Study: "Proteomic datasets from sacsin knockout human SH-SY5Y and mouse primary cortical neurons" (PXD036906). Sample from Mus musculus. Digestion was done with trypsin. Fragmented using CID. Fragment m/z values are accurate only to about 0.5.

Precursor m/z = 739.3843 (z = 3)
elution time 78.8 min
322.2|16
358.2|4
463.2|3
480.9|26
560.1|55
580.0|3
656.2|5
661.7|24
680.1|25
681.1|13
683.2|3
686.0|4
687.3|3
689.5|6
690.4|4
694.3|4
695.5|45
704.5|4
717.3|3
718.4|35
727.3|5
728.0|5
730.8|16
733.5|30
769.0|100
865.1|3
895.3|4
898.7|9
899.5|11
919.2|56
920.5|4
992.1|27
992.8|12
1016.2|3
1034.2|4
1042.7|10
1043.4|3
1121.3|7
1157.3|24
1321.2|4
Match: [TMT6plex]-SQASK[TMT6plex]PTYGSAPYWTN
Reliability: high, 99%
Lower-ranked matches: none found
Modifications: a TMT 6/10/11-plex tag on the N-terminus and a TMT 6/10/11-plex tag on K5 | Elemental formula: C95[13C]8H152N22[15N]2O30 | Error: -0.2 ppm | Bond coverage: 7 of 15 | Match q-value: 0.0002 | Source protein: Ubiquitin-associated protein 2 (Ubap2, Q91VX2) | Precursor neutral mass: 2215.131 Da | Stretches of unproven order: S1-K5, P6-T7, G9-A11, P12-Y13
Assignments:
322.2|16 <n/a>
358.2|4 <n/a>
463.2|3 <n/a>
480.9|26 <b(5)(2+)>
560.1|55 <n/a>
580.0|3 <b(7)(2+)>
656.2|5 <n/a>
661.7|24 <b(8)(2+)>
680.1|25 <y(5)>
681.1|13 <y(5)+i>
683.2|3 <n/a>
686.0|4 <n/a>
687.3|3 <n/a>
689.5|6 <n/a>
690.4|4 <n/a>
694.3|4 <n/a>
695.5|45 <n/a>
704.5|4 <n/a>
717.3|3 <n/a>
718.4|35 <n/a>
727.3|5 <n/a>
728.0|5 <n/a>
730.8|16 <n/a>
733.5|30 <n/a>
769.0|100 <b(11)(2+)>
865.1|3 <n/a>
895.3|4 <y(8)>
898.7|9 <n/a>
899.5|11 <b(13)(2+)>
919.2|56 <n/a>
920.5|4 <n/a>
992.1|27 <b(14)(2+)>
992.8|12 <n/a>
1016.2|3 <n/a>
1034.2|4 <n/a>
1042.7|10 <b(15)(2+)>
1043.4|3 <n/a>
1121.3|7 <n/a>
1157.3|24 <n/a>
1321.2|4 <n/a>